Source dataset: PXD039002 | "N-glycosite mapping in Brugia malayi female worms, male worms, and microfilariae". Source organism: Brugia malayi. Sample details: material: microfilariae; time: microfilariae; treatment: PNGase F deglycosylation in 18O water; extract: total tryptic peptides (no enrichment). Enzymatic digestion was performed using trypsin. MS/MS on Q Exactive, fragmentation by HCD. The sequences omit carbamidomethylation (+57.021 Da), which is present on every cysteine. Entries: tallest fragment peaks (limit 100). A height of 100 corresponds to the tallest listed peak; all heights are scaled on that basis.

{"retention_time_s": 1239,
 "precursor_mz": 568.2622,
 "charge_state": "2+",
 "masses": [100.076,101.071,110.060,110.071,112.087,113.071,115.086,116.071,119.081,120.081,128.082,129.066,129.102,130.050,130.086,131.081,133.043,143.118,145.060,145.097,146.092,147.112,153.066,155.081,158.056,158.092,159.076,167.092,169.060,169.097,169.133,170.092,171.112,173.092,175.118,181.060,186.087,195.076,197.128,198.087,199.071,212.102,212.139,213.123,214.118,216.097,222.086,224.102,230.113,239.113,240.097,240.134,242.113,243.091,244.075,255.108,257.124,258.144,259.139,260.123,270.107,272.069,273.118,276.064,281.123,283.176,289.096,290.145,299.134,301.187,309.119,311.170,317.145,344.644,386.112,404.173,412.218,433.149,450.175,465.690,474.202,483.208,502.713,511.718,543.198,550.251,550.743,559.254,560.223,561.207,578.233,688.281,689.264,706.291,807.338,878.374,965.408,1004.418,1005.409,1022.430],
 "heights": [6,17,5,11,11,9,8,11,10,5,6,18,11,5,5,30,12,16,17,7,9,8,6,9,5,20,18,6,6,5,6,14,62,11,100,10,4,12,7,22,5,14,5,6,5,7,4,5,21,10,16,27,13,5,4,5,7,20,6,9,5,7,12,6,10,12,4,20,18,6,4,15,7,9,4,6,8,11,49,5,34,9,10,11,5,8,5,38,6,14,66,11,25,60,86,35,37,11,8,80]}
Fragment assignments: y1 = 175.118; y2 = 290.145; y3 = 450.175; y4 = 578.233; y5 = 706.291; y6 = 807.338; y6^2+ = 404.173; y7 = 878.374; y8 = 965.408; y8^2+ = 483.208; y9 = 1022.430; y9^2+ = 511.718; b2 = 171.112; b3 = 258.144; y1-NH3 = 158.092; y2-NH3 = 273.118; y3-NH3 = 433.149; y4-H2O = 560.223; y4-NH3 = 561.207; y5-H2O = 688.281; y5-NH3 = 689.264; y5-H2O^2+ = 344.644; y8-H2O^2+ = 474.202; y9-H2O = 1004.418; y9-NH3 = 1005.409; y9-H2O^2+ = 502.713; b3-H2O = 240.134; b4-H2O = 311.170; b5-H2O = 412.218; a2 = 143.118; p-H2O^2+ = 559.254; int(SA-CO) = 131.081; int(GS) = 145.060; int(AT-CO) = 145.097; int(AT-H2O) = 155.081; int(SA) = 159.076; int(AT) = 173.092; int(GSA-H2O) = 198.087; int(TQ-H2O) = 212.102; int(GSA) = 216.097; int(TQ) = 230.113; int(SAT-H2O) = 242.113; int(QQ) = 257.124; int(SAT) = 260.123; int(CD) = 276.064; int(QC) = 289.096; int(GSAT) = 317.145; immonium Q = 101.071; immonium R-NH3 = 112.087; immonium C(cam) = 133.043
Suggested sequence: IGSATQQCDR (firm)
Elemental formula: C43H74N16O18S | Calculated monoisotopic mass: 1134.5088 Da | Precursor error: +0.9 ppm | Intensity explained: 76% | Cleavages seen: 9 of 9 | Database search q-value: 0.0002 | Measured neutral mass: 1134.510 Da | Order not fixed by the main ion series: none